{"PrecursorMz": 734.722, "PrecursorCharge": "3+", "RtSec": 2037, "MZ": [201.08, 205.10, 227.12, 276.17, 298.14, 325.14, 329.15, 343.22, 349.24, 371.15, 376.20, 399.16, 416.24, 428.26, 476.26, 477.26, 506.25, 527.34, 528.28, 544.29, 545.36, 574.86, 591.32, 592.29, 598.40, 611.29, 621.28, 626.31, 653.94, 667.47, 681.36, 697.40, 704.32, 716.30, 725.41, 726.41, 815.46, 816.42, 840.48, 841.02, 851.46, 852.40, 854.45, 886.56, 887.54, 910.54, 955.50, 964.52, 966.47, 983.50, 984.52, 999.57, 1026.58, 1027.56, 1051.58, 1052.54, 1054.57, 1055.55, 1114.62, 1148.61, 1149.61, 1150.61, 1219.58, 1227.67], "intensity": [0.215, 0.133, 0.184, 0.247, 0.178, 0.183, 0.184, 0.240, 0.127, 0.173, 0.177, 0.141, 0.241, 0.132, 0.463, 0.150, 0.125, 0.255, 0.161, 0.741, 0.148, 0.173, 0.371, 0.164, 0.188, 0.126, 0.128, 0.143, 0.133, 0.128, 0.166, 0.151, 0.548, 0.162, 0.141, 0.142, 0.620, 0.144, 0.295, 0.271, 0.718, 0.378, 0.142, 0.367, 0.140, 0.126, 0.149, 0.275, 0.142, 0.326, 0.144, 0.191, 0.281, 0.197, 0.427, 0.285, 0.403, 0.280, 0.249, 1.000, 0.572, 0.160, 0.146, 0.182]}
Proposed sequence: RNQKVVEEAPSIFLDAETR 99%
Calculated mass: 2201.1440 Da
Matched intensity: 53%
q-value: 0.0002
Protein: Propionyl-CoA carboxylase alpha chain, mitochondrial (PCCA, P05165)
Location: 295-313
Protein's organism: Homo sapiens
Neutral mass: 2201.144 Da
Order taken from the database: R1-Q3, A16-E17, T18-R19
Identified fragments: 1148.61 y10 | 851.46 y7 | 1149.61 y10 13C | 704.32 y6 | 476.26 y4 | 1051.58 y9 | 1054.57 b9 | 852.40 y7 13C | 591.32 y5 | 983.50 b8 | 1052.54 y9 13C | 1055.55 b9 13C | 964.52 y8 | 527.34 b4 | 276.17 y2 | 598.40 a5 | 371.15 a3 | 574.86 y10^2 | 592.29 y5 13C | 477.26 y4 13C | 1219.58 y11 | 984.52 b8 13C | 626.31 b5 | 966.47 y17^2 or b8-NH3 | 854.45 b7 | 725.41 b6 | 399.16 b3 | 667.47 b12-H2O^2

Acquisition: Sample: Homo sapiens. Experimental condition: strain: HEK293A; material: cells; genotype: co-transfected NTD-RRP1B and CTD-PP1g split TurboID; treatment: biotin labeling; time: 4 h biotin labeling; extract: streptavidin affinity purification, on-bead digestion. Enzyme used for proteolysis: trypsin. Data were collected with HCD fragmentation on LTQ Orbitrap. Fragment masses are of low resolution, good to about 0.5 m/z.